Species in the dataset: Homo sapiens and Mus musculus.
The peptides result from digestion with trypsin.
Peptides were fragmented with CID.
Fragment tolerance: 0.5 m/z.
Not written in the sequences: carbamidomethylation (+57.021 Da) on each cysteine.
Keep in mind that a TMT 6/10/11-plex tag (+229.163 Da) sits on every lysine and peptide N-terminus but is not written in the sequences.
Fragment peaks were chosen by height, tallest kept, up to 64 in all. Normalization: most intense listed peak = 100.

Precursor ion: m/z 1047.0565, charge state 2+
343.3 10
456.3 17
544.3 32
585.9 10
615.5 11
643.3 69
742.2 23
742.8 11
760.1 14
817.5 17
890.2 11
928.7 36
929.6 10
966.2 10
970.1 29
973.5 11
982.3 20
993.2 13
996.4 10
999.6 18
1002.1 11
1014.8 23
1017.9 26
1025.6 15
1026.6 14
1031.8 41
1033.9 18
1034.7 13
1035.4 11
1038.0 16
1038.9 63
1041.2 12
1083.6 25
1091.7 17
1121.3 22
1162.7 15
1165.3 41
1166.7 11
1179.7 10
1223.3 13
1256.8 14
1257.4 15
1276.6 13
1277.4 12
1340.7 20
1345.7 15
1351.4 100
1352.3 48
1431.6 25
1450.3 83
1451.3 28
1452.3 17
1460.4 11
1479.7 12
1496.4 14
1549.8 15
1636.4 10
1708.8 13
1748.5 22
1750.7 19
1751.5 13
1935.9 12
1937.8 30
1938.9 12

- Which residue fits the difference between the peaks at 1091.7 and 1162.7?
  Taking the difference yields 71.0, in agreement with alanine (A), residue mass 71.0.

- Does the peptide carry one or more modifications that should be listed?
  The answer is no.

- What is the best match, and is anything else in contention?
  1. LNSVVGEYANACLQVAR [0.99]

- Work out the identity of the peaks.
  b1: 343.3
b3: 544.3
b4: 643.3
b5: 742.2
y7: 817.5
precursor-H2O(2+): 1038.0
precursor-NH3(2+): 1038.9
b8: 1091.7
b9: 1162.7
y10: 1165.3
b10: 1276.6
b10 iso1: 1277.4
y12: 1351.4
y12 iso1: 1352.3
y13: 1450.3
y13 iso1: 1451.3
y14: 1549.8
y15: 1636.4
y16: 1750.7

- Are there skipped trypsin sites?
  The peptide contains none.